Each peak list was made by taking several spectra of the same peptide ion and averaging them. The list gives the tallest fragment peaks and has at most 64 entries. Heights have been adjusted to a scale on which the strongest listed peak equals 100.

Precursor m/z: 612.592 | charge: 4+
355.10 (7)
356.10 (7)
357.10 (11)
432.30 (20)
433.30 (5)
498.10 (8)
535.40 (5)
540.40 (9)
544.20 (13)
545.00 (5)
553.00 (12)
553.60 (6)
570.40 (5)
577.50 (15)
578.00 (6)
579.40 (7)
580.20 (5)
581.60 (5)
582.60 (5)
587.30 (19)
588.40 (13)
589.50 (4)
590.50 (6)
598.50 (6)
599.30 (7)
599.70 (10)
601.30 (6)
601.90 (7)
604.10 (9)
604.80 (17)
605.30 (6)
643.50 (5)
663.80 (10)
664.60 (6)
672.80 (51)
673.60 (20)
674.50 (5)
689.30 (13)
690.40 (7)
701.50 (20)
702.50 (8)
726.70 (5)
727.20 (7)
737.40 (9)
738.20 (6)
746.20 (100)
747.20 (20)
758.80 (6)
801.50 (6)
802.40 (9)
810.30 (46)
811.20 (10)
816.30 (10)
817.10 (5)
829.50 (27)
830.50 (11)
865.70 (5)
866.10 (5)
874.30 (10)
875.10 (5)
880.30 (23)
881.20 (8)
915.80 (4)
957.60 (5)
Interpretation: LRC(cam)ASIQKFGERALKAWSVAR [99%]
PTMs: carbamidomethylation on C3
Elemental formula: C108H179N35O28S
From protein: Albumin (ALB, P02769)
Location: 221-241
Residues whose order the peaks leave open: L1-I6, G10-E11, R12-L14, S18-R21
Marked peaks: 432.30 y4, 433.30 y4 isotope, 553.00 b9²⁺, 579.40 y10²⁺, 587.30 b15³⁺, 672.80 y12²⁺ or b17³⁺, 689.30 y6, 690.40 y6 isotope, 701.50 b6, 702.50 b6 isotope, 746.20 y13²⁺, 810.30 y14²⁺, 816.30 b14²⁺, 829.50 b7, 830.50 b7 isotope, 874.30 y15²⁺, 880.30 b15²⁺, 915.80 b16²⁺, 957.60 b8

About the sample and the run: The origin of the sample is Bos taurus. For these spectra the fragmentation method was CID. Fragment tolerance: 0.5 m/z.